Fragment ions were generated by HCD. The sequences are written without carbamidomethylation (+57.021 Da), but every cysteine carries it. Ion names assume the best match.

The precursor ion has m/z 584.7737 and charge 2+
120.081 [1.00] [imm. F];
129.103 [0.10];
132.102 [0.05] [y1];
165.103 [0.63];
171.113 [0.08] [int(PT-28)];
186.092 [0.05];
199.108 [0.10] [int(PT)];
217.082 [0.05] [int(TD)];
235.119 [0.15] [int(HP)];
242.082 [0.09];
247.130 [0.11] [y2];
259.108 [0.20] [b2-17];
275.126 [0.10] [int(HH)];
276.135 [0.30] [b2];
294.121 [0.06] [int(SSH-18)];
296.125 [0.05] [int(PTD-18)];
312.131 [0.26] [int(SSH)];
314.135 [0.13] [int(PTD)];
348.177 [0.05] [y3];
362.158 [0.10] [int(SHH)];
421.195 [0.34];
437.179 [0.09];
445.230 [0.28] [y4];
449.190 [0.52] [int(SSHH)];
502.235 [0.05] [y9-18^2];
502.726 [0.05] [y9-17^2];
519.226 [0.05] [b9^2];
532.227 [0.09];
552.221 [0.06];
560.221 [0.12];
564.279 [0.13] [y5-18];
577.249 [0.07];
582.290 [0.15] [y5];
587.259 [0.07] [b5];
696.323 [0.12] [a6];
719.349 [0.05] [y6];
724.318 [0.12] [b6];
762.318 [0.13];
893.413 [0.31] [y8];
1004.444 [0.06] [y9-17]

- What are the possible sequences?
  FQSSHHPTDI
Reliability: 0.99

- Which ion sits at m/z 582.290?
  The peak at m/z 582.290 comes from y5, that is, the last 5 residues (HPTDI), charge 1+.

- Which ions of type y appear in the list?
  y1, y2, y3, y4, y5, y6 and y8.

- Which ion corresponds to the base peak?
  What appears at m/z 120.081 is imm. F, namely the immonium ion of phenylalanine.

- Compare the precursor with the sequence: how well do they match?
  With a calculated m/z of 584.7727, the error comes to +1.7 ppm.